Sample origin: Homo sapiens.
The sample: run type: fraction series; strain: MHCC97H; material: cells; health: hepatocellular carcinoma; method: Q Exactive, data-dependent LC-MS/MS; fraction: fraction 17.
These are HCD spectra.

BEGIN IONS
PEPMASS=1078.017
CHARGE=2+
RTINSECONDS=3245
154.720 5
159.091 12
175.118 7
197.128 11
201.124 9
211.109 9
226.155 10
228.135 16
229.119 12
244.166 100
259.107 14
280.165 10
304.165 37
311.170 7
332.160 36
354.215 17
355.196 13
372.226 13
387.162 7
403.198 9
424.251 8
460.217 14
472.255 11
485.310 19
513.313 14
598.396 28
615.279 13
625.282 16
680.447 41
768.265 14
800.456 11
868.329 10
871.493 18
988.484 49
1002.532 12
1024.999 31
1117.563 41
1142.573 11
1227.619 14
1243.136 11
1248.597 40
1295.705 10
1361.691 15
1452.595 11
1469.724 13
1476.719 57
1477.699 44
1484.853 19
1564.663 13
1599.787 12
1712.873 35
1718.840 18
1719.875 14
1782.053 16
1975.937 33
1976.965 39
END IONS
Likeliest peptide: [Acetyl]-M[Oxidation]FTAGIDLMDMASDILQPK
How sure: 90%
Modified residues: acetylation on the N-terminus and oxidation on M1; Calculated mass: 2154.0047 Da; Matched intensity: 35%; Protein match: Delta(3,5)-Delta(2,4)-dienoyl-CoA isomerase, mitochondrial (ECH1, Q13011); Residues: 113-131; Protein's organism: Homo sapiens; Residues the ladder does not order: M1-I6, S13-D14, P18-K19
Annotated peaks: 244.166 [y2], 372.226 [y3], 485.310 [y4], 598.396 [y5], 800.456 [y7], 871.493 [y8], 1002.532 [y9], 1117.563 [y10], 1248.597 [y11], 1361.691 [y12], 1476.719 [y13], 226.155 [y2-H2O], 354.215 [y3-H2O], 355.196 [y3-NH3]